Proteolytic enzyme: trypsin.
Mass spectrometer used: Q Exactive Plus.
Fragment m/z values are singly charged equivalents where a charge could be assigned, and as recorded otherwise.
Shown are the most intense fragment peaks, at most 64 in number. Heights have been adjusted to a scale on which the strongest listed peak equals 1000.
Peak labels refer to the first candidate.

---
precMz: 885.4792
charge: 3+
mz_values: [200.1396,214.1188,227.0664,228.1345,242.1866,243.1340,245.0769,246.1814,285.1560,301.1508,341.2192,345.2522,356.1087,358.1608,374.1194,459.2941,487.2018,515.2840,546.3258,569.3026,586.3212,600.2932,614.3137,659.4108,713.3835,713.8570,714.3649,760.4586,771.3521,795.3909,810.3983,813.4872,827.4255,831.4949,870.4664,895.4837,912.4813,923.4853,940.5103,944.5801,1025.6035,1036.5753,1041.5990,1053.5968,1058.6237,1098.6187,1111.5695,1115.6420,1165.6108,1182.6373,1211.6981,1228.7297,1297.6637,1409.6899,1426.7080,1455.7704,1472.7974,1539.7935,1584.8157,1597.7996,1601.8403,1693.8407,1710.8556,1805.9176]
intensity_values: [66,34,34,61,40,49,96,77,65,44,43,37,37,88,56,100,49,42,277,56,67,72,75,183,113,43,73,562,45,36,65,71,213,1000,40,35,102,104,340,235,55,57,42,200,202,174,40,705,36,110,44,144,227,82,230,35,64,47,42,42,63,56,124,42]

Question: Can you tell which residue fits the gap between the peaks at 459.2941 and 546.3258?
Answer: A difference of 87.0317 is observed; it matches serine (S), residue mass 87.0320.

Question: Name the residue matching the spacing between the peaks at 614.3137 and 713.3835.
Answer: For a gap of 99.0698, the match is valine (V), with residue mass 99.0684.

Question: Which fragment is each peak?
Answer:
  246.18 y2 +VK
  345.25 y3 +V
  459.29 y4 +N
  546.33 y5 +S
  659.41 y6 +L
  760.46 y7 +T
  831.49 y8 +A
  944.58 y9 +L
  1058.62 y10 +N
  1115.64 y11 +G
  1228.73 y12 +L
  1472.80 y14 +DE
  1601.84 y15 +E
  242.19 b2 +LK
  614.31 b5 +ENE
  713.38 b6 +V
  827.43 b7 +N
  940.51 b8 +L
  1053.60 b9 +L
  1182.64 b10 +E
  1297.66 b11 +D
  1426.71 b12 +E
  713.86 b12 2+
  1539.79 b13 +L
  1710.86 b15 +GN
  912.48 b16 2+ +L
  813.49 y8-H2O
  1041.60 y10-NH3
  1098.62 y11-NH3
  1211.70 y12-NH3
  1455.77 y14-NH3
  1584.82 y15-NH3
  810.40 b7-NH3
  923.49 b8-NH3
  1036.58 b9-NH3
  1165.61 b10-NH3
  1409.69 b12-NH3
  1693.84 b15-NH3
  1805.92 b16-H2O
  586.32 a5
  1025.60 a9
  200.14 int NL-CO
  214.12 int VN
  227.07 int ED-H2O
  228.13 int NL
  243.13 int LE
  245.08 int ED
  285.16 int LGN
  301.15 int SNV
  341.22 int NLL
  356.11 int EDE-H2O
  358.16 int LED
  374.12 int EDE
  487.20 int LEDE
  714.36 b12 2+ 13C

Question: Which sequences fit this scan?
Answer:
- LKENEVNLLEDELGNLATLSNVVK | 98%